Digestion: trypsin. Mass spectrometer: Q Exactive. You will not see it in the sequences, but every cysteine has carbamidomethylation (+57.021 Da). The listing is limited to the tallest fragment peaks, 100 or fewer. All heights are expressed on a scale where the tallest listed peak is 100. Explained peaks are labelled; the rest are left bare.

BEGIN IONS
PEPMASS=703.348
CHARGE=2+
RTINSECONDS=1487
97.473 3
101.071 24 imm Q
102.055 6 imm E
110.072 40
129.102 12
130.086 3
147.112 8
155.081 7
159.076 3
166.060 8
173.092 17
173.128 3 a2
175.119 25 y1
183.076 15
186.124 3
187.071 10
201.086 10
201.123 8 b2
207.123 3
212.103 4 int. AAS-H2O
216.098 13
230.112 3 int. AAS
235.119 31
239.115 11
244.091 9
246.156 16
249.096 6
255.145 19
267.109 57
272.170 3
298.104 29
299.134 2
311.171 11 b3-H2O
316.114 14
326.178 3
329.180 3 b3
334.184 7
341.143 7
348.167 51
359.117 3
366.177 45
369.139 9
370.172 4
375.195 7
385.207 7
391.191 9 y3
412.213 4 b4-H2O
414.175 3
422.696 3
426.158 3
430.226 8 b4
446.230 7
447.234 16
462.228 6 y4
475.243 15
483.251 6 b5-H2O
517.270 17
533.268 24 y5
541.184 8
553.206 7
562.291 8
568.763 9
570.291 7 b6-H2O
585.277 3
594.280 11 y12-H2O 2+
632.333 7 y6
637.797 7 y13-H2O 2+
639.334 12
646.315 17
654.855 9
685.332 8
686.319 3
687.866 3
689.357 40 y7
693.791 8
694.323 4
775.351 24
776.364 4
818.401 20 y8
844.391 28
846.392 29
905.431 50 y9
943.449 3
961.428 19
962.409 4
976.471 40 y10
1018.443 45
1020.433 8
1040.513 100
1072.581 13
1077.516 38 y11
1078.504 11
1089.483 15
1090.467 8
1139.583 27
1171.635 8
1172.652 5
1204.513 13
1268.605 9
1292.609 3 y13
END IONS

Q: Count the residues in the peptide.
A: It has 14 residues.

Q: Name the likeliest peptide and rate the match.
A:
1) LSQTASEGVAASER	99%
Probable second peptide in the scan: EADAGDAEEAAEAR [z=2] - 201.086: b2 | 246.156: y2 | 316.114: b3 | 375.195: y3 | 517.270: y5 | 646.315: y6 | 846.392: y8 | 1018.443: y10 | 1089.483: y11 | 1204.513: y12